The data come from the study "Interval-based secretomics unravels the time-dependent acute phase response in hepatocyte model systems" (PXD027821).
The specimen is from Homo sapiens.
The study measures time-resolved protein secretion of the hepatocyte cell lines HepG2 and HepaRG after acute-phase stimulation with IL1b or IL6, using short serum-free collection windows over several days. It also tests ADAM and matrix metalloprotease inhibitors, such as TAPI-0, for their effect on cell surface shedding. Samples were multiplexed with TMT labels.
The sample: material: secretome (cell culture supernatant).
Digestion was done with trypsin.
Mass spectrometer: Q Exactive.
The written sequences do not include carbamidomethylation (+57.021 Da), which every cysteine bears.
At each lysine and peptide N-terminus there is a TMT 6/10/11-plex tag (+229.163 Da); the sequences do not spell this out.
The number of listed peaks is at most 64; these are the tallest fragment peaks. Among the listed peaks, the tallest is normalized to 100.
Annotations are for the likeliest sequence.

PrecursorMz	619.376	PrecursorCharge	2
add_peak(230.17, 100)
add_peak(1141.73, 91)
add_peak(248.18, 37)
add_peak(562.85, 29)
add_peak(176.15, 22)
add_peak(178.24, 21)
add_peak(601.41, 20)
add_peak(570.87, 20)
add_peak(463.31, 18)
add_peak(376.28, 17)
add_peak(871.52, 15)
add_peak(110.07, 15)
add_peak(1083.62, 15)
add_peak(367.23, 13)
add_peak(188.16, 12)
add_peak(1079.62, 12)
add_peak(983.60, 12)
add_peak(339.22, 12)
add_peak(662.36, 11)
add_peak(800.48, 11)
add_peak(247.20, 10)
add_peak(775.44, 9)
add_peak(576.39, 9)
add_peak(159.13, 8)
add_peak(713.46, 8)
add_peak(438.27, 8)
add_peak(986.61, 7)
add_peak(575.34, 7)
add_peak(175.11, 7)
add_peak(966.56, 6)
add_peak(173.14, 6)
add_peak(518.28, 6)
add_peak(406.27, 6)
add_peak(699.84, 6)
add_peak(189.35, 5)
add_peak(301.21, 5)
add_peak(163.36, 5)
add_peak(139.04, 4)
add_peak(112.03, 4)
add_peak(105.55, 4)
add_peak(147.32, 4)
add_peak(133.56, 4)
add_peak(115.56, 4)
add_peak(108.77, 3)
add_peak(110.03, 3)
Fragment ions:
376.28  y1+
463.31  y2+
576.39  y3+
713.46  y4+
800.48  y5+
871.52  y6+
367.23  b1+
438.27  b2+
662.36  b4+
775.44  b5+
230.17  cleaved tag
Proposed peptides:
1. HASHISK (99%)
Mods: only the fixed ones | Cleavages seen: 6 of 6 | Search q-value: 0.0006 | Protein match: Poly [ADP-ribose] polymerase 1 (PARP1, P09874) | Location: 934-940 | Taxon: Homo sapiens | Precursor neutral mass: 1236.737 Da | Residues whose order the peaks leave open: none